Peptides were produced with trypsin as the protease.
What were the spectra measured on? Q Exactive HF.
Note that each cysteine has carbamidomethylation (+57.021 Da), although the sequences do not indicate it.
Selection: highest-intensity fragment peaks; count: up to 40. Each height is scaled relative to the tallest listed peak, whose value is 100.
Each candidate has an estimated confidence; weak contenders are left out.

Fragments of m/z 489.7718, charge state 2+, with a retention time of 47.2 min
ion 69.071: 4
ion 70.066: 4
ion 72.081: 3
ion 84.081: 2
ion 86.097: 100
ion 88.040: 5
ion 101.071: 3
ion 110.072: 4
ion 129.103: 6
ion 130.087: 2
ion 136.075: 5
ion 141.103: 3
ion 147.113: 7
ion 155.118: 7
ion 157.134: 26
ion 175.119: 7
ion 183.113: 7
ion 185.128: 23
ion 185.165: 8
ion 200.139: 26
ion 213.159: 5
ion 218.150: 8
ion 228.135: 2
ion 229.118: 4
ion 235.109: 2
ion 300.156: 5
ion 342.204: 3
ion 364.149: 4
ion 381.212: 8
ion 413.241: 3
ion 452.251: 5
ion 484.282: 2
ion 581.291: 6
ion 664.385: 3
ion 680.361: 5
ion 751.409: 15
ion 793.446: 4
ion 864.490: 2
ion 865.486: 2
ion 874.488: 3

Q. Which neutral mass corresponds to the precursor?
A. 977.529 Da, obtained as 2 × (m/z − 1.00728).

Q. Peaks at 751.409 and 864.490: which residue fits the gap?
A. Taking the difference yields 113.081, in agreement with leucine or isoleucine (L/I), residue mass 113.084.

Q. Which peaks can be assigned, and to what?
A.
* 175.119 = y1 +R
* 664.385 = y5
* 751.409 = y6 +S
* 864.490 = y7 +I
* 228.135 = b2 +NI
* 200.139 = a2
* 86.097 = Imm-L/I
* 101.071 = Imm-Q

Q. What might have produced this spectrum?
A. NISTQIFR
Confidence in the match: 98%
Close rivals: none in contention

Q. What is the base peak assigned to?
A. The ion at m/z 86.097 is Imm-L/I, corresponding to the immonium ion of leucine or isoleucine.

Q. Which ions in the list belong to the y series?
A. y1, y5, y6 and y7.

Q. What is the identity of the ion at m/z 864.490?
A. The annotation at m/z 864.490 is y7, which stands for the last 7 residues (ISTQIFR), charge 1+.

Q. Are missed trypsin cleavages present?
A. No site was missed.